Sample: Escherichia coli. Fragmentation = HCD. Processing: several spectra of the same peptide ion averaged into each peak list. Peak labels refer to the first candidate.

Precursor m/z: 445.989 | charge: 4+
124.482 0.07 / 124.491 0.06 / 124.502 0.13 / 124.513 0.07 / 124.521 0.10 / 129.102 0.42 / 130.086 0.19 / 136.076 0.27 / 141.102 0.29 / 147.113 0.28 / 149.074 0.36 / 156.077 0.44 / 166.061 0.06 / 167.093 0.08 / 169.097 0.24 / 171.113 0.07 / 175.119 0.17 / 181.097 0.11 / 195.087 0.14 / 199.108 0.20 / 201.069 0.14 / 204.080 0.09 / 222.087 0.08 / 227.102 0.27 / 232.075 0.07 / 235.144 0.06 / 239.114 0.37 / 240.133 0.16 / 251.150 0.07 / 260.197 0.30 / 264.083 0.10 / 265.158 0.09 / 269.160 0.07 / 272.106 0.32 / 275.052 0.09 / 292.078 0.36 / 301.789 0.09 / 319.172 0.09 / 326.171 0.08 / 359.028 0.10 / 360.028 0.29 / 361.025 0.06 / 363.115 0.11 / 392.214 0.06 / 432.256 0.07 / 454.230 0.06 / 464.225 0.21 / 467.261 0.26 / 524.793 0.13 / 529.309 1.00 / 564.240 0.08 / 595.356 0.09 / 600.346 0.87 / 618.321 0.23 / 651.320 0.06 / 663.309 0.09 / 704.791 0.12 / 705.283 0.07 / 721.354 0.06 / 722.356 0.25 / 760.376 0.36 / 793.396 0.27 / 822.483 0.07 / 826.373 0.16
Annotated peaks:
m/z 156.077: y(1)
m/z 269.160: y(2)
m/z 467.261: y(4)
m/z 595.356: y(5)
m/z 822.483: y(7)
m/z 524.793: y(9)++
m/z 239.114: b(2)
m/z 464.225: b(4)
m/z 251.150: y(2)-H2O
First choice: THPQPTAPEVQKPTLH, probability 0.90
Modified residues: none
Matched intensity: 15%
Backbone bonds with an ion: 8 of 15
Source protein: UPF0149 protein YgfB (ygfB, P0A8C4)
Residues whose order the peaks leave open: T1-H2, P3-Q4, P5-A7, P8-E9, V10-Q11, P13-T14